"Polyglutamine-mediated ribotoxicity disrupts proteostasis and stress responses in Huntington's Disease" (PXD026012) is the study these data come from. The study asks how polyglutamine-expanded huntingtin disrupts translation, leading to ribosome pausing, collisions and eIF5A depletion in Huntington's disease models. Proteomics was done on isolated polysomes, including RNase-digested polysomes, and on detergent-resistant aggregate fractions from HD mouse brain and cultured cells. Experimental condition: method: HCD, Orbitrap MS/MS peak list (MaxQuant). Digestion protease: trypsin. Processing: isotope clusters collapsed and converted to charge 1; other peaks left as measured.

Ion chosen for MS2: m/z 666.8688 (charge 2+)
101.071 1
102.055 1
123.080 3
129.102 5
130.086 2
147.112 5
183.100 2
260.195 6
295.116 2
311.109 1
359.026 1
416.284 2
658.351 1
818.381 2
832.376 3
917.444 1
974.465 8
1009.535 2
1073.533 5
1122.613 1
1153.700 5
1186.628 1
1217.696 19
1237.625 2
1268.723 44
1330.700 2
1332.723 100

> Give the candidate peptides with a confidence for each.
DM(+15.99)RQTVAVGVIK [0.99]

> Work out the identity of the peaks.
- y1, 147.112
- y2, 260.195
- y4, 416.284
- y11, 1217.696
- b7, 818.381
- b8, 917.444
- b9, 974.465
- b10, 1073.533
- b11, 1186.628
- y1-H2O, 129.102
- y1-NH3, 130.086
- y11-CH4SO, 1153.700
- b10-CH4SO, 1009.535
- b11-CH4SO, 1122.613
- precursor-NH3²⁺, 658.351
- precursor, 1332.723
- Imm-Q, 101.071